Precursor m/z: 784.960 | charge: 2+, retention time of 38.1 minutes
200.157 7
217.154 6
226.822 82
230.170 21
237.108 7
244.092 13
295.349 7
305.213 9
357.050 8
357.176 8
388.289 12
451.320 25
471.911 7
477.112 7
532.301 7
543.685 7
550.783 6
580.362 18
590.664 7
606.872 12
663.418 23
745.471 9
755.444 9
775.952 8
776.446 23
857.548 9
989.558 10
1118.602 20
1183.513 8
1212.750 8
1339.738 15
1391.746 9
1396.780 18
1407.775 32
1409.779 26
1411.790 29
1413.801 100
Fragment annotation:
451.320 y1 +K(tmtpro)
580.362 y2 +E
1212.750 y5 +AEK(tmtpro)
606.872 y5++
663.418 y6++ +L
244.092 b2 +NE
357.176 b3 +L
989.558 b6 +AEK(tmtpro)
1118.602 b7 +E
775.952 parent-H2O++
776.446 parent-NH3++
305.213 cleaved tag
Putative peptide: NELAEK(tmtpro)EK(tmtpro), 0.90
Calculated mass: 1567.9067 Da
Bond coverage: 4 of 7
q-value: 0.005
Precursor neutral mass: 1567.905 Da
Residues whose order the peaks leave open: N1-E2, A4-K6

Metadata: Protease for the digest: trypsin. Measured on Orbitrap Fusion Lumos.